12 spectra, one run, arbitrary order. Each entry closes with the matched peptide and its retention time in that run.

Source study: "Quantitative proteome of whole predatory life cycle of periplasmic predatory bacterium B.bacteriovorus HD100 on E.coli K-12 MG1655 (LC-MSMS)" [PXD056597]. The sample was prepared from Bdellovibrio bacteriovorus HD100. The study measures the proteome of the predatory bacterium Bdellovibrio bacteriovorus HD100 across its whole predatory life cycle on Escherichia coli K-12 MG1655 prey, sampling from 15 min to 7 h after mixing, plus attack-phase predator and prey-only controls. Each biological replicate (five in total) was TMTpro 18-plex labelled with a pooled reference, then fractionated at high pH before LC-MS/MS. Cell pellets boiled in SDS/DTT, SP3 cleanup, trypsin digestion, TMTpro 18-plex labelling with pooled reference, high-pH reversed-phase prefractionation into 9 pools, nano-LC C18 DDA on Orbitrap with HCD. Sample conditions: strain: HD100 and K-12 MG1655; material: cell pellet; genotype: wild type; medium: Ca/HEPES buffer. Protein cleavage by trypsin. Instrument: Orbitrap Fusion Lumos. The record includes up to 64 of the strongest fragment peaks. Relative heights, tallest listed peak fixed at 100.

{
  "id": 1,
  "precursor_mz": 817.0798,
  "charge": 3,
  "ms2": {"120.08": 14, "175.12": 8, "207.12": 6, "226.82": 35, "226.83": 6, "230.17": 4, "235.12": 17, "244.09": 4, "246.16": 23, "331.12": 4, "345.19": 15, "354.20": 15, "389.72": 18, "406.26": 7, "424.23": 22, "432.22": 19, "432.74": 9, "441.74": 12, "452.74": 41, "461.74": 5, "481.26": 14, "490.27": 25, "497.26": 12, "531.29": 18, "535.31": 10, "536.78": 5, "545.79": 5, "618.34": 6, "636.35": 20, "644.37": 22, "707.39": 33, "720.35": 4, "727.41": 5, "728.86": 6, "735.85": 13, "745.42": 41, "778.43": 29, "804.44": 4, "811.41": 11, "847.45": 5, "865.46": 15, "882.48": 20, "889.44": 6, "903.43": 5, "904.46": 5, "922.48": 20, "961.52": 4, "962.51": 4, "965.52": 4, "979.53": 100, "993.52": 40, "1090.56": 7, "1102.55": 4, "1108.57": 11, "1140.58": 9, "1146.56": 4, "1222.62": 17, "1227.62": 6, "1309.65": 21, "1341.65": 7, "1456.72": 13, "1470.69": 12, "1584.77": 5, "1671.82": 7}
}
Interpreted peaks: y1+ +R 175.12 | y2+ +A 246.16 | y4+ +GE 432.22 | y5+ +V 531.29 | y6+ +L 644.37 | y7+ +T 745.42 | y8+ +H 882.48 | y8++ 441.74 | y9+ +P 979.53 | y9++ 490.27 | y10+ +E 1108.57 | y11+ +N 1222.62 | y12+ +S 1309.65 | y13+ +F 1456.72 | y13++ 728.86 | y15+ +GA 1584.77 | y16+ +S 1671.82 | b1+ +[TMTpro]-T 406.26 | b2+ +E 535.31 | b3+ +T 636.35 | b4+ +A 707.39 | b5+ +A 778.43 | b6+ +S 865.46 | b7+ +G 922.48 | b8+ +A 993.52 | b9+ +F 1140.58 | b10+ +S 1227.62 | b11+ +N 1341.65 | b12+ +E 1470.69 | b15++ +PHT 903.43 | b19++ 1102.55 | y7-H2O+ 727.41 | y8-H2O++ 432.74 | y9-H2O+ 961.52 | y9-NH3+ 962.51 | y9-H2O++ 481.26 | y10-H2O+ 1090.56 | y10-H2O++ 545.79 | y13-NH3++ 720.35 | b3-H2O+ 618.34 | b6-H2O+ 847.45 | b7-H2O+ 904.46 | a8+ 965.52 | p-NH3+++ 811.41 | int. PH-CO 207.12 | int. PH 235.12 | int. NE 244.09 | int. SNE 331.12 | immonium F 120.08
Suggested sequence: [TMTpro]-TETAASGAFSNEPHTLVGEAR
Confidence: 0.99
Elution time: 54.1 minutes

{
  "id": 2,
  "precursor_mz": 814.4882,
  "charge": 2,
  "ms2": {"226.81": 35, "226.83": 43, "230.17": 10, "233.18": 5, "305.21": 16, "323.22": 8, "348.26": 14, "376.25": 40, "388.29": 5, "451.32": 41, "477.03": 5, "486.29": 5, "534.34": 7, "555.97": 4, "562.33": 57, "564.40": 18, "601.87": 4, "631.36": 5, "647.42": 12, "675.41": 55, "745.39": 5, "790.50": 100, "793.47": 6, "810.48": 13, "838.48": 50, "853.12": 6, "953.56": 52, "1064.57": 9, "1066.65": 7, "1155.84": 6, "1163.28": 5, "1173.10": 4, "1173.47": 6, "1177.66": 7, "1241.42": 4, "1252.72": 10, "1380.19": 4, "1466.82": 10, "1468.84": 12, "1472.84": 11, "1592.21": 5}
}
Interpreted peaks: y1+ +K[TMTpro] 451.32 | y2+ +L 564.40 | y4+ +PE 790.50 | y5+ +Y 953.56 | y6+ +I 1066.65 | y7+ +W 1252.72 | b1+ +[TMTpro]-A 376.25 | b2+ +W 562.33 | b3+ +I 675.41 | b4+ +Y 838.48 | b6+ +PE 1064.57 | b7+ +L 1177.66 | a1+ 348.26 | a2+ 534.34 | a3+ 647.42 | a4+ 810.48 | cleaved tag 305.21
Suggested sequence: [TMTpro]-AWIYPELK[TMTpro]
Confidence: 0.99
Elution time: 82.0 minutes

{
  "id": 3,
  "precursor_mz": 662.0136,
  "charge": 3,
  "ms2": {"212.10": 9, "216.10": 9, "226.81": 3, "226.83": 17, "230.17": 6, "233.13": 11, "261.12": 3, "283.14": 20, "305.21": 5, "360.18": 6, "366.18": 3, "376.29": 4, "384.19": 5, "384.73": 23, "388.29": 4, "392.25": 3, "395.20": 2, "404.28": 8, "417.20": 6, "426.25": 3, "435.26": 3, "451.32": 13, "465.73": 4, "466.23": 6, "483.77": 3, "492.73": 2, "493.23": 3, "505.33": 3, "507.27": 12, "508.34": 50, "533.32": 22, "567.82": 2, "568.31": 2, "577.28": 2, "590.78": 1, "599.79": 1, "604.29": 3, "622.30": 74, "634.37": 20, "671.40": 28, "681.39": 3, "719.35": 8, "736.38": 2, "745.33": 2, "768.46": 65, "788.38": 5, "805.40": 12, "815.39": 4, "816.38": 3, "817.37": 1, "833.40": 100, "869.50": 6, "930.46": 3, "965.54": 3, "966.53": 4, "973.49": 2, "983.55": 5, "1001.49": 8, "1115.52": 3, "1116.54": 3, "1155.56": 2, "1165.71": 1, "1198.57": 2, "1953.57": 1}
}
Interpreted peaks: y1+ +K[TMTpro] 451.32 | y2+ +G 508.34 | y3+ +Y 671.40 | y4+ +P 768.46 | y4++ 384.73 | y5+ +T 869.50 | y5++ 435.26 | y6+ +N 983.55 | b1+ +[TMTpro]-S 392.25 | b2+ +D 507.27 | b3+ +D 622.30 | b4+ +P 719.35 | b5+ +N 833.40 | b6+ +P 930.46 | b7+ +A 1001.49 | b8+ +N 1115.52 | y5-H2O++ 426.25 | y6-H2O+ 965.54 | y6-NH3+ 966.53 | y12-NH3++ 788.38 | b3-H2O+ 604.29 | b5-H2O+ 815.39 | b9-H2O+ 1198.57 | a5+ 805.40 | a7+ 973.49 | int. PN 212.10 | int. NT 216.10 | int. PY-CO 233.13 | int. PY 261.12 | int. NPA 283.14 | int. PANT 384.19 | cleaved tag 305.21
Suggested sequence: [TMTpro]-SDDPNPANTPYGK[TMTpro]
Confidence: 0.99
Elution time: 46.8 minutes

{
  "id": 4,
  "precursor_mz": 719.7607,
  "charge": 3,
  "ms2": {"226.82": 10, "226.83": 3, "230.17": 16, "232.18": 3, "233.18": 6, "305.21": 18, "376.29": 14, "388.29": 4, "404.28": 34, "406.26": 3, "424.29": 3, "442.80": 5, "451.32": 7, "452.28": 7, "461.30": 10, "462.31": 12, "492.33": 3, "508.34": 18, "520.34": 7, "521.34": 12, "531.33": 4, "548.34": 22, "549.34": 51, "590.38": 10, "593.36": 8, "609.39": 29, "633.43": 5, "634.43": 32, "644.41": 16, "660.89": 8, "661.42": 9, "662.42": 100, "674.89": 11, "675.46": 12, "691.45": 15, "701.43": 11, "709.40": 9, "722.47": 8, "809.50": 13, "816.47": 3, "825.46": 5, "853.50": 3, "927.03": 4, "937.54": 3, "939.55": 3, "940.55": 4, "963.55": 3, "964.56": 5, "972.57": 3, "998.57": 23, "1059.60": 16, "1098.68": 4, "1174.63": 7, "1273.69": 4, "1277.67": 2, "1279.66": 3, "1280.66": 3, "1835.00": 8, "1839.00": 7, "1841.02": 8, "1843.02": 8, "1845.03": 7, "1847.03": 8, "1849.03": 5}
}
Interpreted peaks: y1+ +K[TMTpro] 451.32 | y2+ +G 508.34 | y3+ +T 609.39 | y4+ +I 722.47 | y5+ +S 809.50 | y6+ +Y 972.57 | y7+ +S 1059.60 | y8+ +D 1174.63 | y9+ +V 1273.69 | y10++ +K[TMTpro] 853.50 | b1+ +[TMTpro]-F 452.28 | b2++ +K[TMTpro] 442.80 | b3++ +V 492.33 | b4+ +D 1098.68 | b5++ +S 593.36 | b6++ +Y 674.89 | b9++ +SIT 825.46 | b7-H2O++ 709.40 | b9-H2O++ 816.47 | a1+ 424.29 | cleaved tag 305.21
Suggested sequence: [TMTpro]-FK[TMTpro]VDSYSITGK[TMTpro]
Confidence: 0.99
Elution time: 67.6 minutes

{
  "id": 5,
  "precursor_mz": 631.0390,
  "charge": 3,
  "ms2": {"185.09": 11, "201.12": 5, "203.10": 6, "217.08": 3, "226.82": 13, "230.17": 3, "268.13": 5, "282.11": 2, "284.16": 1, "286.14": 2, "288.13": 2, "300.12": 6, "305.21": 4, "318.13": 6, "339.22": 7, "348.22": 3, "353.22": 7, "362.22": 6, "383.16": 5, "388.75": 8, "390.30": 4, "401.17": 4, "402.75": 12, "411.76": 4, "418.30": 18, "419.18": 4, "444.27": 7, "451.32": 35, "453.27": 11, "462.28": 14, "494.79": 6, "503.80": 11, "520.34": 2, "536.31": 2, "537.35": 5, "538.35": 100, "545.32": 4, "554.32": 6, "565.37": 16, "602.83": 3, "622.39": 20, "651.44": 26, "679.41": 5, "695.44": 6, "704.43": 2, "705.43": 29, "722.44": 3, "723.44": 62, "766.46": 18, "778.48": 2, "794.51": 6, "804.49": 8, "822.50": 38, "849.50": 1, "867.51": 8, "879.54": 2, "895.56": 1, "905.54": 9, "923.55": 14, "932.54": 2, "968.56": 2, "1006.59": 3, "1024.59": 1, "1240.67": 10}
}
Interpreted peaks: y1+ +K[TMTpro] 451.32 | y2+ +S 538.35 | y3+ +I 651.44 | y4+ +D 766.46 | y5+ +T 867.51 | y6+ +T 968.56 | b1+ +[TMTpro]-L 418.30 | b2+ +F 565.37 | b3+ +G 622.39 | b4+ +T 723.44 | b5+ +V 822.50 | b6+ +T 923.55 | b7+ +T 1024.59 | b9+ +TD 1240.67 | y2-H2O+ 520.34 | y5-H2O+ 849.50 | b4-H2O+ 705.43 | b5-H2O+ 804.49 | b6-H2O+ 905.54 | b7-H2O+ 1006.59 | a1+ 390.30 | a4+ 695.44 | a5+ 794.51 | int. TT-H2O 185.09 | int. TV 201.12 | int. TT 203.10 | int. TD 217.08 | int. TTD-H2O 300.12 | int. TTD 318.13 | int. TTTD 419.18 | cleaved tag 305.21
Suggested sequence: [TMTpro]-LFGTVTTTDISK[TMTpro]
Confidence: 0.99
Elution time: 77.3 minutes

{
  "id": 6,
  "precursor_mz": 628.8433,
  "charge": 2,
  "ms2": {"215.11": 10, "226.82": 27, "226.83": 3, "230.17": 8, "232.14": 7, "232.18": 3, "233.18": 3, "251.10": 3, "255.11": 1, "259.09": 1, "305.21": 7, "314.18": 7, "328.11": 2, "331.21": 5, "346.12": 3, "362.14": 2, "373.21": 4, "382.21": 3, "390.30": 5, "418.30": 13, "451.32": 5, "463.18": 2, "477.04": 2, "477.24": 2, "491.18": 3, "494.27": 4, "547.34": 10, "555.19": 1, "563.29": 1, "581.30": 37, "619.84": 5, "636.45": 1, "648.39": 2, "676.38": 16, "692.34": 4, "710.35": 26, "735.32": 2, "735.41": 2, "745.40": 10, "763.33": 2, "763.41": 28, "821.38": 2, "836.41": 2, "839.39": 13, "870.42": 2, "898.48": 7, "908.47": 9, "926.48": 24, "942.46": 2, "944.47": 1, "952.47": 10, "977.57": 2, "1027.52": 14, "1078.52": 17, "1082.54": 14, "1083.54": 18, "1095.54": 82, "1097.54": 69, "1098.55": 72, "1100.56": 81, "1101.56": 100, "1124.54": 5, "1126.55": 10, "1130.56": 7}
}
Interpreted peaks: y2+ +GR 232.14 | y3+ +V 331.21 | y4+ +Y 494.27 | y5+ +S 581.30 | y6+ +E 710.35 | y7+ +E 839.39 | b1+ +[TMTpro]-L 418.30 | b2+ +E 547.34 | b3+ +E 676.38 | b4+ +S 763.41 | b5+ +Y 926.48 | y2-NH3+ 215.11 | y3-NH3+ 314.18 | y4-NH3+ 477.24 | y5-H2O+ 563.29 | y6-H2O+ 692.34 | y7-H2O+ 821.38 | b4-H2O+ 745.40 | b5-H2O+ 908.47 | a1+ 390.30 | a3+ 648.39 | a5+ 898.48 | p-H2O++ 619.84 | int. EES-H2O 328.11 | int. EES 346.12 | cleaved tag 305.21
Suggested sequence: [TMTpro]-LEESYVGR
Confidence: 0.99
Elution time: 49.6 minutes

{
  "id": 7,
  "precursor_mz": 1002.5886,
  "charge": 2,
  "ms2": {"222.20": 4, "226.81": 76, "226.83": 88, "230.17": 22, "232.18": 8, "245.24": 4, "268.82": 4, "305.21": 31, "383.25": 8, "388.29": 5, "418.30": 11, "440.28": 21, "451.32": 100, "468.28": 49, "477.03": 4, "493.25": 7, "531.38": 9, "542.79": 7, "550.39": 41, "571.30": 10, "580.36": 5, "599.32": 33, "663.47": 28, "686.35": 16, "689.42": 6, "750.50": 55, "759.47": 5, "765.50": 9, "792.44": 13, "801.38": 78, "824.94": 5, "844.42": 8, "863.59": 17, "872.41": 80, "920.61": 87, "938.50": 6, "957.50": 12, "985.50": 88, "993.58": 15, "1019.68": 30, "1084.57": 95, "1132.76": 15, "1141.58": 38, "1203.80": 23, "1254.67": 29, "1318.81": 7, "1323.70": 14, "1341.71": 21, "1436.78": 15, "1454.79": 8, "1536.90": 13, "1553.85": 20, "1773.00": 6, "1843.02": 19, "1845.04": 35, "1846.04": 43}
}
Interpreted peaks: y1+ +K[TMTpro] 451.32 | y2+ +V 550.39 | y3+ +L 663.47 | y4+ +S 750.50 | y5+ +L 863.59 | y6+ +G 920.61 | y7+ +V 1019.68 | y8+ +L 1132.76 | y9+ +A 1203.80 | y12+ +MSD 1536.90 | b1+ +[TMTpro]-Y 468.28 | b2+ +M 599.32 | b3+ +S 686.35 | b4+ +D 801.38 | b5+ +A 872.41 | b6+ +L 985.50 | b7+ +V 1084.57 | b8+ +G 1141.58 | b9+ +L 1254.67 | b10+ +S 1341.71 | b11+ +L 1454.79 | b12+ +V 1553.85 | b10-H2O+ 1323.70 | b11-H2O+ 1436.78 | a1+ 440.28 | a6+ 957.50 | p-H2O++ 993.58 | cleaved tag 305.21
Suggested sequence: [TMTpro]-YMSDALVGLSLVK[TMTpro]
Confidence: 0.99
Elution time: 89.1 minutes

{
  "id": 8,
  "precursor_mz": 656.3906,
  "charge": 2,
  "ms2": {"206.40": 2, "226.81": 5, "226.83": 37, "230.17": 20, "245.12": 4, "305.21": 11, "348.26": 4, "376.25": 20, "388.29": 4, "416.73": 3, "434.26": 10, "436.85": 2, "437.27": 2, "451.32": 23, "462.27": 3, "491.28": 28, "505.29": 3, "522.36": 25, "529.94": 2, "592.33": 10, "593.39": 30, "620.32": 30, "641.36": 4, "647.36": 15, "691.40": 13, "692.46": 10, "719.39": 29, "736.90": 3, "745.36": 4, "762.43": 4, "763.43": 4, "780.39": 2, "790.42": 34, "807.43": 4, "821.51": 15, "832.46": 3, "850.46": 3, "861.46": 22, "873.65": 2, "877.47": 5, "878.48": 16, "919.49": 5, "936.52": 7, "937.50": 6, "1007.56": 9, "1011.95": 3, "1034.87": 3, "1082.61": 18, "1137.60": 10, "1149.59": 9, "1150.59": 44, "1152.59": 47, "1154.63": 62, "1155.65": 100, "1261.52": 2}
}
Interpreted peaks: y1+ +K[TMTpro] 451.32 | y2+ +A 522.36 | y3+ +A 593.39 | y4+ +V 692.46 | y5+ +E 821.51 | y6+ +D 936.52 | b1+ +[TMTpro]-A 376.25 | b2+ +D 491.28 | b3+ +E 620.32 | b4+ +V 719.39 | b5+ +A 790.42 | b6+ +A 861.46 | a1+ 348.26 | a3+ 592.33 | cleaved tag 305.21
Suggested sequence: [TMTpro]-ADEVAAK[TMTpro]
Confidence: 0.99
Likely co-fragmented peptide: [TMTpro]-EASVASSISR (2+, m/z 655.86): y4+ 462.27 | b2+ 505.29 | b4+ 691.40 | b5+ 762.43 | y9+ 877.47
Elution time: 42.2 minutes

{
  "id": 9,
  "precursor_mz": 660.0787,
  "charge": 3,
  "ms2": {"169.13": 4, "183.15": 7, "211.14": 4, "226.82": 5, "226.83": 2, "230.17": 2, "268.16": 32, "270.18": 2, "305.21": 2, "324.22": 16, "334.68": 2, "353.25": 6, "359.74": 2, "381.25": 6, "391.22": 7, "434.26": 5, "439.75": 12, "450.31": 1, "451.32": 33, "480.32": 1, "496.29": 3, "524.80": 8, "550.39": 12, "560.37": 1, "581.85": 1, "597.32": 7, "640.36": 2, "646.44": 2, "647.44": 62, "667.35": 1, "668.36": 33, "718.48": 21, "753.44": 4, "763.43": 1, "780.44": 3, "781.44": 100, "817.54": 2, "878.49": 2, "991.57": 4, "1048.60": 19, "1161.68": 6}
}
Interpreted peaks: y1+ +K[TMTpro] 451.32 | y2+ +V 550.39 | y3+ +P 647.44 | y3++ 324.22 | y4+ +A 718.48 | y4++ 359.74 | y5+ +V 817.54 | b1+ +[TMTpro]-E 434.26 | b2+ +Y 597.32 | b3+ +A 668.36 | b4+ +L 781.44 | b5+ +P 878.49 | b6+ +I 991.57 | b7+ +G 1048.60 | b8+ +L 1161.68 | b4-H2O+ 763.43 | a3+ 640.36 | a4+ 753.44 | int. LP-CO 183.15 | int. LP 211.14 | int. PIG 268.16 | int. GLV 270.18 | int. LPIG 381.25 | int. PIGLV 480.32 | cleaved tag 305.21
Suggested sequence: [TMTpro]-EYALPIGLVAPVK[TMTpro]
Confidence: 0.99
Elution time: 87.6 minutes

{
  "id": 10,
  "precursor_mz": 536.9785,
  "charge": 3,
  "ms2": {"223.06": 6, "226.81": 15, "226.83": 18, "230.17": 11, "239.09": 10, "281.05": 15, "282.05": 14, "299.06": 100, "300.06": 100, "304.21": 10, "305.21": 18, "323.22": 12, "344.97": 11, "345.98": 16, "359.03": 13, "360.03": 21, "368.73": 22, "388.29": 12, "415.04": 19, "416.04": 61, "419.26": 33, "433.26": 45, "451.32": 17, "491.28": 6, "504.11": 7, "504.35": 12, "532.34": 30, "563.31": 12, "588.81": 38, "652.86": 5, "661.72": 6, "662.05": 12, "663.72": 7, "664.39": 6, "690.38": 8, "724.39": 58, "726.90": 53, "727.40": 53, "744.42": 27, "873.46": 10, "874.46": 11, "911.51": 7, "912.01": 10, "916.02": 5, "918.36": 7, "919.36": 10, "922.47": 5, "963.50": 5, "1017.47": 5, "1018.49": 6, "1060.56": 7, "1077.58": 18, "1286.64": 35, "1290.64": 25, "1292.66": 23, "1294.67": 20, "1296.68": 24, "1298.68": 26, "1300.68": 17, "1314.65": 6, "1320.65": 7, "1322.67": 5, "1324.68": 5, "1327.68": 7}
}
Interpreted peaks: y1+ +K[TMTpro] 451.32 | y2++ +R 304.21 | y3++ +E 368.73 | y4++ +E 433.26 | y6+ +PD 1077.58 | b1+ +[TMTpro]-N 419.26 | b2+ +L 532.34 | b4+ +PD 744.42 | b5+ +E 873.46 | y5-NH3+ 963.50 | y6-NH3+ 1060.56 | a2+ 504.35 | cleaved tag 305.21
Suggested sequence: [TMTpro]-NLPDEERK[TMTpro]
Confidence: 0.99
Elution time: 41.0 minutes

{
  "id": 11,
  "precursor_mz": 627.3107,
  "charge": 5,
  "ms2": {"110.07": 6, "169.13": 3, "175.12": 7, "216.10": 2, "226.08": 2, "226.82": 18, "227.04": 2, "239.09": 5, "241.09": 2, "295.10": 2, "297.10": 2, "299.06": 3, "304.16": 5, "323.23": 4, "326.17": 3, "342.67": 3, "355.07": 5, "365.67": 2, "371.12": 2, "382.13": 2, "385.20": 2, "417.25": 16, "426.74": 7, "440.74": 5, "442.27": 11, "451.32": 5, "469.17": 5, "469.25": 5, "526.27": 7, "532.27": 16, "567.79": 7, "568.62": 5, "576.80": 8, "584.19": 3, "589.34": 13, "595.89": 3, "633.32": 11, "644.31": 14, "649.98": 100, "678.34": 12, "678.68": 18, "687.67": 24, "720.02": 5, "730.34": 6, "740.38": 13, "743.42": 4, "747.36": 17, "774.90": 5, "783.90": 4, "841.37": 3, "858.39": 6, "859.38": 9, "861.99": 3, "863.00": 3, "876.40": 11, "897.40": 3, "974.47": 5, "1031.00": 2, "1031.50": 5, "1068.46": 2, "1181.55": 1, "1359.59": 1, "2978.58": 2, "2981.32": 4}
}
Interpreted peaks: y1+ +R 175.12 | y2+ +E 304.16 | y3+ +L 417.25 | y4+ +D 532.27 | y5+ +T 633.32 | y6+ +N 747.36 | y7+ +E 876.40 | b1+ +[TMTpro]-H 442.27 | b2+ +F 589.34 | b4+ +PG 743.42 | b5++ +H 440.74 | b6++ +G 469.25 | b7++ +N 526.27 | b8++ +T 576.80 | b11++ +IVD 740.38 | b12++ +S 783.90 | b13+++ +H 568.62 | b15++ +ED 974.47 | b15+++ 649.98 | b16++ +L 1031.00 | b16+++ 687.67 | b17+++ +P 720.02 | y6-NH3+ 730.34 | y6-NH3++ 365.67 | y7-H2O+ 858.39 | y7-NH3+ 859.38 | b8-H2O++ 567.79 | b12-H2O++ 774.90 | int. NT 216.10 | int. DLP 326.17 | int. HED 382.13 | int. DSHE 469.17 | immonium H 110.07 | b16++ 13C 1031.50
Suggested sequence: [TMTpro]-HFPGHGNTIVDSHEDLPVENTDLER
Confidence: 0.99
Elution time: 55.6 minutes

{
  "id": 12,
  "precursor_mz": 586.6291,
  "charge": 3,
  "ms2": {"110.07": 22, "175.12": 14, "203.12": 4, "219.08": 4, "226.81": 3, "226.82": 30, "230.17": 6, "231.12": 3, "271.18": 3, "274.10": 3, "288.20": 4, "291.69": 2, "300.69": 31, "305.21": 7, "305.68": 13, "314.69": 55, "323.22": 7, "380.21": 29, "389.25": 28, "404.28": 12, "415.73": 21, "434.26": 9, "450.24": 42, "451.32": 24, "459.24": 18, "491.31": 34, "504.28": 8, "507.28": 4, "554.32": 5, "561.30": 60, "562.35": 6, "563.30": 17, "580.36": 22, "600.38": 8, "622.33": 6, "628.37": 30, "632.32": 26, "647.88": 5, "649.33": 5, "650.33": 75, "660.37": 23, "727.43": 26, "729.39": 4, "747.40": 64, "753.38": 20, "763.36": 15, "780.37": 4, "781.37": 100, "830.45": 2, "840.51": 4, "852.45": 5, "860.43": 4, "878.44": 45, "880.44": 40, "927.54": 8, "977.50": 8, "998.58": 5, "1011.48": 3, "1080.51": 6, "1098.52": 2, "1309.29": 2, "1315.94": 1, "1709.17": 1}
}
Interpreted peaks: y1+ +R 175.12 | y2+ +L 288.20 | y3+ +T 389.25 | y4+ +D 504.28 | y5+ +G 561.30 | y6+ +V 660.37 | y7+ +S 747.40 | y8+ +M 878.44 | y9+ +V 977.50 | b1+ +[TMTpro]-E 434.26 | b2+ +E 563.30 | b3+ +S 650.33 | b4+ +M 781.37 | b5+ +V 880.44 | b6+ +M 1011.48 | b7+ +S 1098.52 | y2-NH3+ 271.18 | y7-H2O+ 729.39 | y8-H2O+ 860.43 | b3-H2O+ 632.32 | b4-H2O+ 763.36 | b7-H2O+ 1080.51 | a3+ 622.33 | a4+ 753.38 | a5+ 852.45 | int. MV-CO 203.12 | int. SM 219.08 | int. MV 231.12 | int. GDT 274.10 | cleaved tag 305.21
Suggested sequence: [TMTpro]-EESMVMSVGDTLR
Confidence: 0.99
Likely co-fragmented peptide: [TMTpro]-VSHMASLFEK[TMTpro] (3+, m/z 586.34): y1+ 451.32 | b2+ 491.31 | y2+ 580.36 | b3+ 628.37 | y3+ 727.43 | b5+ 830.45 | y4+ 840.51 | y5+ 927.54 | y6+ 998.58
Elution time: 70.2 minutes